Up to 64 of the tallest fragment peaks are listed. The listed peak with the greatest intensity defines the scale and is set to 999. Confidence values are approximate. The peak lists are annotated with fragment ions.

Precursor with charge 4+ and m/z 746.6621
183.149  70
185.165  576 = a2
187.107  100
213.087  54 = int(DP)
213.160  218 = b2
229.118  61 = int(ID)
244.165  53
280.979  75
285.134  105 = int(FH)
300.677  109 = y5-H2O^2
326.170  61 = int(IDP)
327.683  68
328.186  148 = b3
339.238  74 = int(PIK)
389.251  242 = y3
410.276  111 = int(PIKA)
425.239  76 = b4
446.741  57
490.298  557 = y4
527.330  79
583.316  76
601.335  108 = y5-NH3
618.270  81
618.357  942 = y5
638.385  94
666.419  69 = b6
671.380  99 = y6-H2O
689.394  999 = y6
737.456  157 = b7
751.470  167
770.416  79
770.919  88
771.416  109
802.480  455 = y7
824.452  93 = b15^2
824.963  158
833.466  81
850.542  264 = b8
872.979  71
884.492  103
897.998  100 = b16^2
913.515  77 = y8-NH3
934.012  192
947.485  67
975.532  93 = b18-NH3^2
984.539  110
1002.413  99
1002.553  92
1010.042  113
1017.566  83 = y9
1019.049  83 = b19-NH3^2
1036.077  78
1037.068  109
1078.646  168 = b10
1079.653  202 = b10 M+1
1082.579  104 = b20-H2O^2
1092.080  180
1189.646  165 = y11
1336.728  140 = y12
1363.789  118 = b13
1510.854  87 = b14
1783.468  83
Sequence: VIDPIKAIIDVADFHFATSQLAQTTLR 99%
Monoisotopic mass: 2982.6179 Da
Mass error: +0.5 ppm
Share of listed intensity explained: 72%
Source protein: Protein QmcA (CT0796, Q8KE93)
Position in protein: 91-117
Order not fixed by the main ion series: V1-I2, I5-K6, I9-D10, V11-D13, A17-T18, S19-Q20, T25-R27

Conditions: Taxon: Chlorobaculum tepidum TLS. Sample details: material: whole cell lysate; time: 20 hours post incubation. Proteolysis was carried out with trypsin. Fragment ions were generated by HCD.